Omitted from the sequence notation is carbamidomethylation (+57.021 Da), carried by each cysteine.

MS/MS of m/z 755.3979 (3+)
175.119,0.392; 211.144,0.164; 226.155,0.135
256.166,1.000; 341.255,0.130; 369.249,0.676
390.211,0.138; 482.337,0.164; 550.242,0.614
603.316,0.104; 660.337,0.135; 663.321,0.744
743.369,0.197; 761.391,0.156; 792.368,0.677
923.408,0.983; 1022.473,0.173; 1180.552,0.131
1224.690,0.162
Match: AAILLPKDYVGTVMELCQSR
ID confidence: 99%
Modified residues: only the fixed ones
Theoretical neutral mass: 2263.1705 Da
Bond coverage: 11 of 19
Protein: Elongation factor 4 (lepA, A0AAJ5VDQ4)
Precursor neutral mass: 2263.172 Da
Peak annotations: 175.119 [y1] | 211.144 [internal LP] | 226.155 [internal PK] | 256.166 [b3] | 341.255 [a4] | 369.249 [b4] | 390.211 [y3] | 482.337 [b5] | 550.242 [y4] | 603.316 [internal PKDYV] | 660.337 [internal PKDYVG] | 663.321 [y5] | 792.368 [y6] | 923.408 [y7] | 1022.473 [y8] | 1180.552 [y10] | 1224.690 [b12-H2O]

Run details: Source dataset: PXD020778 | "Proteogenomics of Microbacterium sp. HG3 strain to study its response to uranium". The sample analysed here came from Microbacterium sp. Recorded for this sample: strain: HG3. The proteins were cleaved with trypsin. The mass spectrometer was Q Exactive HF.